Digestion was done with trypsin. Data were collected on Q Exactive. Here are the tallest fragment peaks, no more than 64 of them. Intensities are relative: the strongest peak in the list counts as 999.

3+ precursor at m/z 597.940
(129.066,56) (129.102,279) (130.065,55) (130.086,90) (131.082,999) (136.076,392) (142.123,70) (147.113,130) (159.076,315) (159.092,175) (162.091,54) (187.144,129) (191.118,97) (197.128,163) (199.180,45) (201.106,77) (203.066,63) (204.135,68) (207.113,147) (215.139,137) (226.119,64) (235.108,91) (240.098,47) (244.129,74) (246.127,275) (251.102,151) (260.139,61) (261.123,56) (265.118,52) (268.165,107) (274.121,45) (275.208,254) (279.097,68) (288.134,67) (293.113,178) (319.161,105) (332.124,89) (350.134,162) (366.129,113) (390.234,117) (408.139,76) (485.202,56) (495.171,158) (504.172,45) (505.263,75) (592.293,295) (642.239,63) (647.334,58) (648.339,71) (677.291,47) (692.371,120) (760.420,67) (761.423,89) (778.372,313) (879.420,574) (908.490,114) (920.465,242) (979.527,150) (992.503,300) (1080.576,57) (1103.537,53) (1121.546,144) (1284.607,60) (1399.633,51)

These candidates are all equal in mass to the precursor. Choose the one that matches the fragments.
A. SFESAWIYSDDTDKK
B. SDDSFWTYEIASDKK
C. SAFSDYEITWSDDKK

C fits best. Counting the matched b and y ions gives 4 for A, 4 for B and 12 for C.

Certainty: secure, 99%
Fragment ions:
y1-H2O	129.102
y1-NH3	130.086
a2	131.082
imm Y	136.076
y1	147.113
b2	159.076
imm W	159.092
internal IT-CO	187.144
internal IT-H2O	197.128
internal SD	203.066
internal FS-CO	207.113
internal IT	215.139
internal FS	235.108
y4-H2O++	244.129
internal DY-CO	251.102
internal YE-CO	265.118
y2	275.208
internal DY	279.097
b3-H2O	288.134
internal YE	293.113
internal FSD-H2O	332.124
internal FSD	350.134
internal SDY	366.129
y3	390.234
internal DYE	408.139
internal SDYE	495.171
internal WSDD	504.172
y4	505.263
y5	592.293
y6	778.372
y7	879.420
y8	992.503
y9-H2O	1103.537
y9	1121.546
y10	1284.607
y11	1399.633